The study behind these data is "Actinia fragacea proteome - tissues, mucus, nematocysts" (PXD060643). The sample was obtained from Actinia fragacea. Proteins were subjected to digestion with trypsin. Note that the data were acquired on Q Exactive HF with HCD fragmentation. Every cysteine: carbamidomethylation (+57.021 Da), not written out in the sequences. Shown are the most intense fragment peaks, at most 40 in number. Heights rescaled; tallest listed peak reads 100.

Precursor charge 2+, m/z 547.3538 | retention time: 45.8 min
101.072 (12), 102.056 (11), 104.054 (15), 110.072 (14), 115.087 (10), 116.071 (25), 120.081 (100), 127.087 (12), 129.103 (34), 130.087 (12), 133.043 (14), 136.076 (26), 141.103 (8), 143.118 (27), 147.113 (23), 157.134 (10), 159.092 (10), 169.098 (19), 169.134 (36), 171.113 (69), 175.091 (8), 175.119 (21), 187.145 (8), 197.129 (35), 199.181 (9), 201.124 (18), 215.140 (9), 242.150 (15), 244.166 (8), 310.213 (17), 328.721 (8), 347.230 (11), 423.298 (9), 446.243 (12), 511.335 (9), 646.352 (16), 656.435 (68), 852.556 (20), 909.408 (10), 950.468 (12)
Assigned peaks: 171.113 (b2), 656.435 (y6), 129.103 (y1-H2O), 143.118 (a2), 147.113 (y1), 852.556 (y8), 310.213 (internal-PVI), 242.150 (b3), 130.087 (y1-NH3), 347.230 (y3), 423.298 (internal-PVII), 328.721 (y6 2+)
Assignment: VAAPVPVIISK
Match probability: 99%
Modifications: none | Theoretical neutral mass: 1092.6907 Da | Precursor error: +2.2 ppm | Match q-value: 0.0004 | From protein: Dr1-associated corepressor (LOC116297070, A0A6P8I8V1) | Position in protein: 30-40 | Measured neutral mass: 1092.693 Da